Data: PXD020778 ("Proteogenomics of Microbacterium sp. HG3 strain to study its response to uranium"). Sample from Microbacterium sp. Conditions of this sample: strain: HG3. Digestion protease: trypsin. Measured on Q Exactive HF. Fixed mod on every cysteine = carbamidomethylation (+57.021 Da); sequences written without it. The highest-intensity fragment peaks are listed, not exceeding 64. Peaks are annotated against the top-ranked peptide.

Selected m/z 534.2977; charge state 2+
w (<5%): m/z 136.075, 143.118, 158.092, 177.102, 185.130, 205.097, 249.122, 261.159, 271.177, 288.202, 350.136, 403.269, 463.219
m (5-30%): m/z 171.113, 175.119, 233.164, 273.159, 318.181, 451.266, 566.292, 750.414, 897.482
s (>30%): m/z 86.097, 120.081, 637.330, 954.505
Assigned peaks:
  86.10 imm. L/I
  120.08 imm. F
  136.08 imm. Y
  143.12 a(2)
  158.09 y(1)-NH3
  171.11 b(2)
  175.12 y(1)
  177.10 int GF-CO
  185.13 int LA
  205.10 int GF
  233.16 int FL-CO
  261.16 int FL
  271.18 y(2)-NH3
  288.20 y(2)
  318.18 b(3)
  350.14 int ADY
  451.27 y(3)
  463.22 int LADY
  566.29 y(4)
  637.33 y(5)
  750.41 y(6)
  897.48 y(7)
  954.51 y(8)
Best match: IGFLADYLR (near certain)
PTMs: none | Elemental formula: C51H78N12O13 | Calculated mass: 1066.5811 Da | Precursor error: -0.3 ppm | Matched intensity: 98% | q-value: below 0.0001 | Neutral mass: 1066.581 Da | Order taken from the database: none